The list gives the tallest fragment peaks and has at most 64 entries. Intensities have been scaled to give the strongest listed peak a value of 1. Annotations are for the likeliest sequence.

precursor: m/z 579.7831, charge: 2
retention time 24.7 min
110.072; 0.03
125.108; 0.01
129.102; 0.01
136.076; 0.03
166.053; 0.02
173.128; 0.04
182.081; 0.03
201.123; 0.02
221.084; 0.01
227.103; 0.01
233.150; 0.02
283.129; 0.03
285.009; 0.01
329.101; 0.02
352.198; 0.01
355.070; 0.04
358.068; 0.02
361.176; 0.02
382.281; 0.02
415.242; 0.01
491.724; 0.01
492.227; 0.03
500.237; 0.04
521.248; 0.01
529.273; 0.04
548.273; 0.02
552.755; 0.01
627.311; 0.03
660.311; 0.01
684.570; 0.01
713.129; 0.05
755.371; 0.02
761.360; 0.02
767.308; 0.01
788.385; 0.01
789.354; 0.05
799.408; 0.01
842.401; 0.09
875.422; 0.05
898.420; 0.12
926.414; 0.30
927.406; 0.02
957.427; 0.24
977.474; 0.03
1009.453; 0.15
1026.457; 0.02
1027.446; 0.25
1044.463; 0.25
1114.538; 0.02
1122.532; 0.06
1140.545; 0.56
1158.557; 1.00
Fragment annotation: 233.150 y(2) +TL, 529.273 b(4), 660.311 b(5) +M, 789.354 b(6) +E, 926.414 b(7) +H, 352.198 y(3)-H2O, 1009.453 b(8)-H2O, 761.360 a(6), 898.420 a(7), 1158.557 precursor, 110.072 imm. H
Likeliest peptide: REKDMEHTL - 0.98
Protein match: Angiogenic factor with G patch and FHA domains 1 (AGGF1, Q8N302)
Protein positions: 438-446
Stretches of unproven order: R1-D4, T8-L9

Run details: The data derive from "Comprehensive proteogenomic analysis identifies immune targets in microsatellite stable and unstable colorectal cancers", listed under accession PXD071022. The sample originates from Homo sapiens. Experimental condition: material: primary tumor tissue (large intestine); clinical group: colorectal adenocarcinoma; extract: HLA class I peptides (W6/32 immunoprecipitation). No enzymatic digestion preceded the measurement of these peptides. What were the spectra measured on? Orbitrap Ascend.